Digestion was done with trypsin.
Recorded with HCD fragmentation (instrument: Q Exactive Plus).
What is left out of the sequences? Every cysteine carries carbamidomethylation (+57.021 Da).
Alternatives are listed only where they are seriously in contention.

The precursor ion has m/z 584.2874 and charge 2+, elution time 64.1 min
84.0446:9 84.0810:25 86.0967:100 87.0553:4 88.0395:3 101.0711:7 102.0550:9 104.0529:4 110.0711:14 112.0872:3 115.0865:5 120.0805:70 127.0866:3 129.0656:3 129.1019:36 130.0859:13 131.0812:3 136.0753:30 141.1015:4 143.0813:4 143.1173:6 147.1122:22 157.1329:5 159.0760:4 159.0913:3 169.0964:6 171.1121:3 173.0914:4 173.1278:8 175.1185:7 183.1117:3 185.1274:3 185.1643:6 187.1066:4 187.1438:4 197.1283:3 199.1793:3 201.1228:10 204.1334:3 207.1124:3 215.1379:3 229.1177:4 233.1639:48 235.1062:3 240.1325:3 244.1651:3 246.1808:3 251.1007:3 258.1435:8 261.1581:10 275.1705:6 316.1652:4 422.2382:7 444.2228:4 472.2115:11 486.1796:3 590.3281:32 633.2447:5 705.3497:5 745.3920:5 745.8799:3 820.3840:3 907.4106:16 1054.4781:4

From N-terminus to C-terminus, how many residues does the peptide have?
Length: 10 residues.

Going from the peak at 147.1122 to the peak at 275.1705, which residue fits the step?
They sit 128.0583 apart, and that matches glutamine (Q) (residue mass 128.0586).

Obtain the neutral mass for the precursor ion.
Applying (m/z − 1.00728) × 2 yields 1166.560 Da.

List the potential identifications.
1) LFSDDPAFQK (0.99)

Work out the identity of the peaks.
Imm-L/I 86.0967
Imm-F 120.0805
a2 233.1639
y1-H2O 129.1019
y5 590.3281
Imm-K-NH3 84.0810
y1 147.1122
y8 907.4106
y1-NH3 130.0859
b2 261.1581
Imm-Q-NH3 84.0446
y2-NH3 258.1435
Imm-Q 101.0711
y3 422.2382
int PA 169.0964
y2 275.1705
y6 705.3497
int PAFQ 444.2228
y9 1054.4781
int PA-CO 141.1015
int PAF 316.1652
y7 820.3840
int FS 235.1062
Imm-D 88.0395
int FS-CO 207.1124

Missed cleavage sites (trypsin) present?
Zero.

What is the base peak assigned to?
The signal at m/z 86.0967 is annotated Imm-L/I: the immonium ion of leucine or isoleucine.